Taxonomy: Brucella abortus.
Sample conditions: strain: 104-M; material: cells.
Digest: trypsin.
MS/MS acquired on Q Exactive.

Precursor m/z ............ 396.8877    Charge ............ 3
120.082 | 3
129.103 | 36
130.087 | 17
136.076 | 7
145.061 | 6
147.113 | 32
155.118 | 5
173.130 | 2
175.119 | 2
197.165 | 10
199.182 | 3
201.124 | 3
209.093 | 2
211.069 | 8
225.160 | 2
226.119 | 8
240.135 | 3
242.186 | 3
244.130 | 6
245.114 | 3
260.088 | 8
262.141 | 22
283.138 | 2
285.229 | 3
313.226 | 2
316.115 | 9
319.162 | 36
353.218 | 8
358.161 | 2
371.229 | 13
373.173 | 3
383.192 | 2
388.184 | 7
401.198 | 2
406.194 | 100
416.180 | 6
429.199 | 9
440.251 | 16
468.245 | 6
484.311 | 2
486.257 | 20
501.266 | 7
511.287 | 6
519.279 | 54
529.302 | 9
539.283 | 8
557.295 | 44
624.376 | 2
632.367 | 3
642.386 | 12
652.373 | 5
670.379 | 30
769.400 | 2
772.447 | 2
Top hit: KLEDALLSGDK
Estimated confidence: confident, 99%
Bonds covered: 9 of 10
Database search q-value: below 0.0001
Source protein: Small ribosomal subunit protein bS20 (rpsT, Q57A81)
Peak assignments: y1-H2O 129.103; y1-NH3 130.087; int(SG) 145.061; y1 147.113; int(LS-CO) 173.130; int(LS) 201.124; b2-NH3 225.160; b2 242.186; y2-H2O 244.130; y2-NH3 245.114; int(SGD) 260.088; y2 262.141; int(EDA) 316.115; y3 319.162; b3-H2O 353.218; int(LED) 358.161; b3 371.229; int(LSGD) 373.173; y4-H2O 388.184; y4 406.194; int(LEDA) 429.199; b4-H2O 468.245; b4 486.257; y5-H2O 501.266; y5 519.279; a5 529.302; b5-H2O 539.283; b5 557.295; y6 632.367; a6 642.386; b6-H2O 652.373; b6 670.379